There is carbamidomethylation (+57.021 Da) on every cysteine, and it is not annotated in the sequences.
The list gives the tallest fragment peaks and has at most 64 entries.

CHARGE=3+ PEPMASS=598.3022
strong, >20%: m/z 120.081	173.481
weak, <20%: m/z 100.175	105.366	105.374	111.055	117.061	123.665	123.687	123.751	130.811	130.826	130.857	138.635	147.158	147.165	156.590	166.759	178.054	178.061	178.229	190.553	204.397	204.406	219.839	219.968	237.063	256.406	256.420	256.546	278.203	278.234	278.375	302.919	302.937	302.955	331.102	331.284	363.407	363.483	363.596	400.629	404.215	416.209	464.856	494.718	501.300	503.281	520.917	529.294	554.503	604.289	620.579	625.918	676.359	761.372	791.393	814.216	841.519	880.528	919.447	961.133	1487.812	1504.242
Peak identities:
404.22 y3 +QEK
503.28 y4 +V
761.37 y6 +EE
416.21 b3 +RMQ
529.29 b4 +L
676.36 b5 +F
791.39 b6 +D
919.45 b7 +Q
501.30 a4
120.08 immonium F
Top hit: RMQLFDQLEEVQEK 99%
Modifications: none
Formula: C77H125N21O26S
Precursor mass error: +1.2 ppm
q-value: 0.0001
Source protein: Small ribosomal subunit protein bS1 (rpsA, Q726F8)
Position in protein: 107-120
Protein's organism: Nitratidesulfovibrio vulgaris
Observed mass: 1791.885 Da
Residues whose order the peaks leave open: R1-Q3, Q12-K14

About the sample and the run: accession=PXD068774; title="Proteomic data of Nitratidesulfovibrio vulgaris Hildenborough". Sample source (organism): Nitratidesulfovibrio vulgaris str. Hildenborough. The sample: strain: Hildenborough DSM 644; material: whole cell pellet; treatment: no sulfamethoxazole; dose: 0 µM; medium: hydrogen, acetate, sulfate; time: day 31, late stationary phase; extract: tryptic digest of crude extract. Protease used: trypsin. Spectra were acquired by HCD fragmentation; the instrument was Orbitrap Fusion.